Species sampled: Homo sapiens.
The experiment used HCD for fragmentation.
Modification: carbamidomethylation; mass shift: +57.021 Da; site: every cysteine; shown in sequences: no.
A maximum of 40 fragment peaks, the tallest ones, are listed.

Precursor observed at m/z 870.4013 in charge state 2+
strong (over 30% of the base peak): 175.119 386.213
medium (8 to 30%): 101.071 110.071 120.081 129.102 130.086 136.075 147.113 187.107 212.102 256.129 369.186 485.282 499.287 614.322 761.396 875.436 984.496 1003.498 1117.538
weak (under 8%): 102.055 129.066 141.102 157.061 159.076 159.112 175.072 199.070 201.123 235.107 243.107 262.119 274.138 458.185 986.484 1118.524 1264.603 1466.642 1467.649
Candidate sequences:
1. SSVSDFNQNFEVPNR (99%)
PTMs: none
Share of listed intensity explained: 72%
Backbone bonds with an ion: 11 of 14
From protein: Myeloid cell nuclear differentiation antigen (MNDA, P41218)
Taxon: Homo sapiens
Order not shown by the fragments: S4-D5, P13-N14
Peaks accounted for:
- 386.21: y(3)
- 175.12: y(1)
- 120.08: imm(F)
- 485.28: y(4)
- 256.13: b(3)-H2O
- 369.19: y(3)-NH3
- 875.44: y(7)
- 1117.54: y(9)
- 614.32: y(5)
- 212.10: int(PN)
- 761.40: y(6)
- 1003.50: y(8)
- 187.11: int(SV)
- 101.07: imm(Q)
- 175.07: b(2)
- 157.06: b(2)-H2O
- 1264.60: y(10)
- 102.06: imm(E)
- 262.12: int(FN)
- 1467.65: y(12) 13C
- 159.11: int(SV-CO)
- 1466.64: y(12)
- 458.19: b(5)-H2O
- 274.14: b(3)
- 243.11: int(NQ)